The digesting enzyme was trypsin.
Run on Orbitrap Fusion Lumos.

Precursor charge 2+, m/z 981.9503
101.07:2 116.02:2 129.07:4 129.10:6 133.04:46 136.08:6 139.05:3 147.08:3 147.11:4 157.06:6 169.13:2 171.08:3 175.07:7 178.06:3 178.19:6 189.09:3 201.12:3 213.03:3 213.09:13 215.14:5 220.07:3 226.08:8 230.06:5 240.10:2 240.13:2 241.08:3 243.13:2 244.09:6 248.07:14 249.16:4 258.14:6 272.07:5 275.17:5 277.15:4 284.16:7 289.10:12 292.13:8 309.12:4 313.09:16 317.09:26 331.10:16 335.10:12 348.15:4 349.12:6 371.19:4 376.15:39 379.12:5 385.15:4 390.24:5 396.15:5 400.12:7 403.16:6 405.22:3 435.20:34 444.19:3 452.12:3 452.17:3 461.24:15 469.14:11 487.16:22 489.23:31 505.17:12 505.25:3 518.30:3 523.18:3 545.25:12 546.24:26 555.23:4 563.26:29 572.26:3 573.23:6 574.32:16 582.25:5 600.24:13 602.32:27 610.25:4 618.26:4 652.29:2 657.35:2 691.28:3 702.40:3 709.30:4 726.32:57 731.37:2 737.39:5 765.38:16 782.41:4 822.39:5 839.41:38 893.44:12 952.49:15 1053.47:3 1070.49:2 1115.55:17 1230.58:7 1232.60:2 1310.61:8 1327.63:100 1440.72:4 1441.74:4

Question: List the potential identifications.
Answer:
  SSC(cam)STLPDYLLYQC(cam)QK (confidence 99%)

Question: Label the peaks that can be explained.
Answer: immonium Q at 101.07; y1-H2O at 129.10; immonium C(cam) at 133.04; immonium Y at 136.08; a2 at 147.08; y1 at 147.11; b2-H2O at 157.06; int. ST-H2O at 171.08; b2 at 175.07; int. ST at 189.09; int. PD at 213.09; int. TL at 215.14; int. SC(cam)-CO at 220.07; int. SC(cam)-H2O at 230.06; int. SC(cam) at 248.07; int. YL-CO at 249.16; y2-NH3 at 258.14; y2 at 275.17; int. YL at 277.15; int. QC(cam) at 289.10; int. YQ at 292.13; b3-H2O at 317.09; int. C(cam)ST-H2O at 331.10; b3 at 335.10; int. C(cam)ST at 349.12; int. PDY at 376.15; int. YLL at 390.24; int. LYQ at 405.22; y3 at 435.20; int. LPDY at 489.23; b5-H2O at 505.17; b5 at 523.18; y4-H2O at 545.25; y4-NH3 at 546.24; y4 at 563.26; int. PDYLL at 602.32; b6-H2O at 618.26; y5-NH3 at 709.30; y5 at 726.32; int. PDYLLY at 765.38; y6 at 839.41; y7 at 952.49; y8 at 1115.55; y9 at 1230.58; y10-NH3 at 1310.61; y10 at 1327.63; y11 at 1440.72

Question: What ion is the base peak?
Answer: That peak, m/z 1327.63, is y10: the last 10 residues (PDYLLYQCQK), charge 1+.